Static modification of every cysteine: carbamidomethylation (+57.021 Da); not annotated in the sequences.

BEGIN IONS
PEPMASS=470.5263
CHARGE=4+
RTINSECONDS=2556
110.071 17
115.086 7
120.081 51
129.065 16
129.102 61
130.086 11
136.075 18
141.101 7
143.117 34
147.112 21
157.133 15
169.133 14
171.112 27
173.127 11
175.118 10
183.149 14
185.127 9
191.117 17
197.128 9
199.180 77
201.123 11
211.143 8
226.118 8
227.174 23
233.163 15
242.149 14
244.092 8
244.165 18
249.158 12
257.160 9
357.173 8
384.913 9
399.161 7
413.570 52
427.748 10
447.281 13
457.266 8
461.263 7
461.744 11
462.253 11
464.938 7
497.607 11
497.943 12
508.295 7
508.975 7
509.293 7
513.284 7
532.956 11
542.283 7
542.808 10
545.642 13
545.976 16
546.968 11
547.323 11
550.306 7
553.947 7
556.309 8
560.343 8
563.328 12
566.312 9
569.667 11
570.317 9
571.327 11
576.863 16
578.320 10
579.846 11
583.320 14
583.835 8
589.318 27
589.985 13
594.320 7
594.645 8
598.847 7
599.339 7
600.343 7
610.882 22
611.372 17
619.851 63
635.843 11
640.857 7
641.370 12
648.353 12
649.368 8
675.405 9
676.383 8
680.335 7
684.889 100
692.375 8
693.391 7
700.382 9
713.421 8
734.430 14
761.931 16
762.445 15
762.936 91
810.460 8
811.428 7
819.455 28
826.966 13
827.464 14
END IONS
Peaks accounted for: y1+ (147.112) | y5+ (513.284) | y11++ (641.370) | y12++ (684.889) | y14++ (762.936) | y16++ (826.966) | b2+ (227.174) | b14++ (734.430) | b17+++ (578.320) | y1-H2O+ (129.102) | y1-NH3+ (130.086) | y2-NH3+ (201.123) | y3-H2O+ (257.160) | y12-NH3++ (676.383) | b13-NH3++ (675.405) | a2+ (199.180) | int LGA (242.149) | immonium H (110.071) | y16++ M+1 (827.464)
Top hit: LLGAGVSCIRLLLTHGAK
Estimated confidence: good, 90%
Alternative assignments: none
Modified residues: only the fixed ones; Error: -6.0 ppm; Backbone bonds with an ion: 7 of 17; Precursor neutral mass: 1878.076 Da

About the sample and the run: Dissociation method: HCD. Source: synthetic peptides.